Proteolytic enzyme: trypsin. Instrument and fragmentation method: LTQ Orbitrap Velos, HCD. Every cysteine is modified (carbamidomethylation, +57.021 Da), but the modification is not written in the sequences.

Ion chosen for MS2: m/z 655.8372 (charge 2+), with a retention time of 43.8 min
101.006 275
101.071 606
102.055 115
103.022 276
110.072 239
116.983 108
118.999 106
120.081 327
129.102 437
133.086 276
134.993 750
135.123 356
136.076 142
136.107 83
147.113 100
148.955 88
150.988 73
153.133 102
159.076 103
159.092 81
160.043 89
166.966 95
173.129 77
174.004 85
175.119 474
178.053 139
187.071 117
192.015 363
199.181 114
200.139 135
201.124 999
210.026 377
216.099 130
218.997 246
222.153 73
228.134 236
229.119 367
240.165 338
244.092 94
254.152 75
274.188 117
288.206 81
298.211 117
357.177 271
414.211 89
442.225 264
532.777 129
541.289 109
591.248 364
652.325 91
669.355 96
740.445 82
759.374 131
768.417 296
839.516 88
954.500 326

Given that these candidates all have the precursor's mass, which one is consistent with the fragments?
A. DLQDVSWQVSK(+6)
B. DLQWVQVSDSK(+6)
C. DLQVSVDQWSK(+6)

B = DLQWVQVSDSK(+6). A count of matched b and y ions gives 5 for A, 9 for B and 5 for C.

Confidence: firm
Ion assignments: immonium Q 101.07 | y(1)-H2O 135.12 | y(1)-NH3 136.11 | y(1) 153.13 | immonium W 159.09 | a(2) 201.12 | y(2)-H2O 222.15 | b(2) 229.12 | y(2) 240.17 | b(3) 357.18 | internal QWV 414.21 | y(4) 442.23 | y(9)-H2O 2+ 532.78 | y(5) 541.29 | y(6)-NH3 652.33 | y(6) 669.36 | y(7) 768.42 | y(8) 954.50